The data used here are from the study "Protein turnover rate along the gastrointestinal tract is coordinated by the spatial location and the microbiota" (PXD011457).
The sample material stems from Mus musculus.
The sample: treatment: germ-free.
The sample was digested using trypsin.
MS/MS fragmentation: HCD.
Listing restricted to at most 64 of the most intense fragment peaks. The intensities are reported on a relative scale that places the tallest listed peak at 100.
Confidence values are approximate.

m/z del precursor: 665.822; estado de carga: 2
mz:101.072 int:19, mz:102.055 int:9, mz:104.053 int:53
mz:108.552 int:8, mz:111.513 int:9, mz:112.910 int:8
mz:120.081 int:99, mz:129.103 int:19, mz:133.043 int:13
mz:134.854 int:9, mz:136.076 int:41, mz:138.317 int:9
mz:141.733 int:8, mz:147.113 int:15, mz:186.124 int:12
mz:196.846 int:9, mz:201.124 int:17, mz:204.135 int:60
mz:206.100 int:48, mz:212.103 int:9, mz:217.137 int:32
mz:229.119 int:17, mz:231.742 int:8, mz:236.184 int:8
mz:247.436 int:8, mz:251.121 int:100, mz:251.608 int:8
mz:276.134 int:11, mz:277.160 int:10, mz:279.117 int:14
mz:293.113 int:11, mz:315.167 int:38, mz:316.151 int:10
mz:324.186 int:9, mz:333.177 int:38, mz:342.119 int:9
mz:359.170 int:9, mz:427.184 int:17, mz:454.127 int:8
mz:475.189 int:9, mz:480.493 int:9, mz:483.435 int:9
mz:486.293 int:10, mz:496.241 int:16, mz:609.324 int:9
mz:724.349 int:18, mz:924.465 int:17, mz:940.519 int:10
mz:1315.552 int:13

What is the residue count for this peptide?
Number of residues: 11.

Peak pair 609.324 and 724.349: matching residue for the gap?
Observed 115.025, residue mass 115.027, matched to aspartate (D).

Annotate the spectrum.
101.072: Q immonium
102.055: E immonium
104.053: M immonium
120.081: F immonium
129.103: y1-H2O
136.076: Y immonium
147.113: y1
186.124: y2-H2O
201.124: internal TV
204.135: y2
229.119: internal DL
251.121: a2
276.134: internal FQ
279.117: b2
293.113: internal YE
315.167: y3-H2O
316.151: y3-NH3
333.177: y3
496.241: y4
609.324: y5
724.349: y6
924.465: y8

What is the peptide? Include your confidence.
MFQTVDLYEGK
Posterior probability: 99%

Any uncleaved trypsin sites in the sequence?
No, none.